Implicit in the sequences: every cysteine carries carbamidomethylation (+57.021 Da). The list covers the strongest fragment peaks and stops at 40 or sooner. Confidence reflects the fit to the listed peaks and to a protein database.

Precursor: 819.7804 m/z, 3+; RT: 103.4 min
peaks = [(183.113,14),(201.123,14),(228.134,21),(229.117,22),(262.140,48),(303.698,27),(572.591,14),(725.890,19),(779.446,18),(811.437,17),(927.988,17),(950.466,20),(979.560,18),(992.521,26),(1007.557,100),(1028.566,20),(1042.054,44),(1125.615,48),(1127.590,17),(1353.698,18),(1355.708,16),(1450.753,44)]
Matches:
1) LDGAAQRVPVPTGSVTELVAVLDK and a sodium ion in place of a proton (+21.982 Da), position not fixed by the fragments, 0.40
2) something unlisted, 0.60
Observed mass: 2456.319 Da
Peak labels: a2+ 201.123 | b2+ 229.117 | y2+ 262.140 | y14++ 725.890 | b8+ 811.437 | a10+ 979.560 | b20++ 992.521 | b10+ 1007.557 | b21++ 1042.054

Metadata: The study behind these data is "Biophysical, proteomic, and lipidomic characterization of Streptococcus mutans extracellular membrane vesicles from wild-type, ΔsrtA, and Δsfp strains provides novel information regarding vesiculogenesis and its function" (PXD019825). The sample originates from Streptococcus mutans serotype C. Sample conditions: material: cytoplasmic membrane; medium: Terleckyj defined medium; genotype: sfp deletion. The proteins had been digested by trypsin. The mass spectrometer used for acquisition was Q Exactive HF.